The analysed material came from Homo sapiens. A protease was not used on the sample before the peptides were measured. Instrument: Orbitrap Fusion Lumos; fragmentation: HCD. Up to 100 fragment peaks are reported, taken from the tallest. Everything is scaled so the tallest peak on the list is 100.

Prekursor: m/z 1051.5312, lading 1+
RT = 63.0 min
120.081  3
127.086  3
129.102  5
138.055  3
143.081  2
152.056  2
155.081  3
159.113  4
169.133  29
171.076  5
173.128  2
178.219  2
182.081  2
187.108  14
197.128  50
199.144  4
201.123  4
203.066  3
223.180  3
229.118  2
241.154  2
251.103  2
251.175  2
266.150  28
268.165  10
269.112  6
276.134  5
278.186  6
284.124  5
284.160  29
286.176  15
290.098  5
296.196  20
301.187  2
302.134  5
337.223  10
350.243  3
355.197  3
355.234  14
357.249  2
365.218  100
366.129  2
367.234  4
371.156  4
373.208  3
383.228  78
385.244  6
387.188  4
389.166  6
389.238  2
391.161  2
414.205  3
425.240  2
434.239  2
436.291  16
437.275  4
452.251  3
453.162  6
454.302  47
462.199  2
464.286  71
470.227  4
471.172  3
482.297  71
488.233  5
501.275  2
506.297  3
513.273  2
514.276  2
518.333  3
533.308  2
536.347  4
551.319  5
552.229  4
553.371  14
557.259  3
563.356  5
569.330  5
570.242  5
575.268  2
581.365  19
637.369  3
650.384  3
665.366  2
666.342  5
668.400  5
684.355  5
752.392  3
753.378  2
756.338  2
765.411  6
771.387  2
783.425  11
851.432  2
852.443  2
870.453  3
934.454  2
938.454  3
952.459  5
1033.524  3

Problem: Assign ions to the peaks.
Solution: y1 182.081, y2 269.112, y4 471.172, y5 570.242, y7 756.338, y9 952.459, b2 197.128, b3 296.196, b4 383.228, b5 482.297, b6 581.365, b7 668.400, b8 783.425, b9 870.453, y2-H2O 251.103, y3-H2O 366.129, y4-H2O 453.162, y5-H2O 552.229, y9-H2O 934.454, b5-H2O 464.286, b6-H2O 563.356, b7-H2O 650.384, b8-H2O 765.411, b9-H2O 852.443, a2 169.133, a4 355.234, a5 454.302, a6 553.371, prec-H2O 1033.524, int(VS-CO) 159.113, int(VS) 187.108, int(VV) 199.144, int(SD) 203.066, int(PVS-H2O) 266.150, int(VSV-H2O) 268.165, int(VSD-H2O) 284.124, int(PVS) 284.160, int(VSV) 286.176, int(SDS) 290.098, int(VSD) 302.134, int(SVVS) 373.208, int(VSVV) 385.244, int(VSDS) 389.166, int(PVSVVS) 569.330

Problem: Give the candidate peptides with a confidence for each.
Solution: VPVSVVSDSY - almost certain

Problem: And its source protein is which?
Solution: Nicotinamide phosphoribosyltransferase (NAMPT, P43490), residues 272 to 281.

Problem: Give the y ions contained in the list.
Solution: y1, y2, y4, y5, y7 and y9.

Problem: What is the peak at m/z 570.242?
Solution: The m/z 570.242 peak is y5, meaning the last 5 residues (VSDSY), charge 1+.

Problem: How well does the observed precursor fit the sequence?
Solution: From the calculated m/z, 1051.5306, an error of +0.6 ppm follows.